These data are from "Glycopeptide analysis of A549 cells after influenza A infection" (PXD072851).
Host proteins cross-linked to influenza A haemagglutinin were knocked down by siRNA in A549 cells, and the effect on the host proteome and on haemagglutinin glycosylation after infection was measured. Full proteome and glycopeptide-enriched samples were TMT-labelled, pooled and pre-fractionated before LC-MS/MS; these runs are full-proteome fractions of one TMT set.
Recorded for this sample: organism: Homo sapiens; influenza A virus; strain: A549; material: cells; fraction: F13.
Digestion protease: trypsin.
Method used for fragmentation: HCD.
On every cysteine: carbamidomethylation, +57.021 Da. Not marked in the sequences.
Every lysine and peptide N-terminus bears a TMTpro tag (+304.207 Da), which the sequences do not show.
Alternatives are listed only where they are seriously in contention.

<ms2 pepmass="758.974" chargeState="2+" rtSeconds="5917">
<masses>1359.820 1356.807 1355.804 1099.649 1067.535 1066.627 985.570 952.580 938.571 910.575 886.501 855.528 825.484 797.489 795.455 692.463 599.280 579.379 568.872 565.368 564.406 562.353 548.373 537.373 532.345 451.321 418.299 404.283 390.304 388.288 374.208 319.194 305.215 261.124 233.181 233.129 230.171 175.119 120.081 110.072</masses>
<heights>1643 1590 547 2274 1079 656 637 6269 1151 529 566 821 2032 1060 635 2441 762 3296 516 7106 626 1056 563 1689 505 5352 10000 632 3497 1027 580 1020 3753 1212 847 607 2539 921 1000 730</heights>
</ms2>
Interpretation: LFPYIQK [99%]
Modifications: only the fixed ones | Elemental formula: C62[13C]14H119N11[15N]4O16 | Bond coverage: 6 of 6 | Protein's organism: Homo sapiens | Measured neutral mass: 1515.933 Da | Residues the ladder does not order: none
Annotated peaks: 120.081 (immonium F), 233.129 (internal-PY-CO), 261.124 (internal-PY), 305.215 (cleaved tag), 374.208 (internal-PYI), 390.304 (a1), 418.299 (b1), 451.321 (y1), 537.373 (a2), 562.353 (y2-NH3), 565.368 (b2), 579.379 (y2), 692.463 (y3), 797.489 (a4), 825.484 (b4), 855.528 (y4), 910.575 (a5), 938.571 (b5), 952.580 (y5), 1066.627 (b6), 1099.649 (y6)